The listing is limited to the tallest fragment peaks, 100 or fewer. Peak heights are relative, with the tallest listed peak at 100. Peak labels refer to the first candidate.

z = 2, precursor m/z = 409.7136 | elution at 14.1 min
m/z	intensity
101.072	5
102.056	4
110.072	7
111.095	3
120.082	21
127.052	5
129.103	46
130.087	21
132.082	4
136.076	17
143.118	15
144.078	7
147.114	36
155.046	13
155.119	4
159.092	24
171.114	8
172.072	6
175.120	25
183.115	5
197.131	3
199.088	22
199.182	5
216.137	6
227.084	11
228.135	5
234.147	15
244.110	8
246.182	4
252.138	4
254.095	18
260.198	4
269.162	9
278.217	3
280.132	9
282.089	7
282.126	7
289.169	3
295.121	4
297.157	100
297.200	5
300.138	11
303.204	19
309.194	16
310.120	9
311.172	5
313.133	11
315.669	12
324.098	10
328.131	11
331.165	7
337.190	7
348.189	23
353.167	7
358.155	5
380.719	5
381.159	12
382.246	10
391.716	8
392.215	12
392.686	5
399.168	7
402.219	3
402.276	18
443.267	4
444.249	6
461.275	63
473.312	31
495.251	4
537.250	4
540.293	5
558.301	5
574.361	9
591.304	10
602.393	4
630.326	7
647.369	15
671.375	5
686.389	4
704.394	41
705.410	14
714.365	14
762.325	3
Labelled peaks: 147.114 = y1 +K | 234.147 = y2 +S | 348.189 = y3 +N | 461.275 = y4 +L | 172.072 = b2 +NG | 358.155 = b3 +W | 129.103 = y1-18 | 130.087 = y1-17 | 216.137 = y2-18 | 331.165 = y3-17 | 443.267 = y4-18 | 444.249 = y4-17 | 630.326 = y5-17 | 315.669 = y5-17^2 | 155.046 = b2-17 | 144.078 = a2 | 159.092 = Imm-W
Proposed sequence: NGWLNSK
ID confidence: high
PTMs: none | Chemical formula: C36H55N11O11 | Matched intensity: 30% | Cleavages seen: 5 of 6 | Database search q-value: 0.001 | Protein: Ribonuclease H (rnhA, A0A8S0W4J3) | Position in protein: 89-95 | Species: Acididesulfobacillus acetoxydans | Measured neutral mass: 817.413 Da | Order not fixed by the main ion series: N1-G2

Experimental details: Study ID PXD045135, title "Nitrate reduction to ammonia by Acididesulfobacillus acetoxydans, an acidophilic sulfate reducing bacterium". Source species: Acididesulfobacillus acetoxydans. Sample details: strain: DSM 29876; material: cells; medium: anoxic basal medium with glycerol and yeast extract; time: mid-exponential phase; treatment: nitrate as electron acceptor (20 mM nitrate). Digestion was done with trypsin. Peptides were fragmented with HCD and the spectra were recorded on Orbitrap Exploris 480.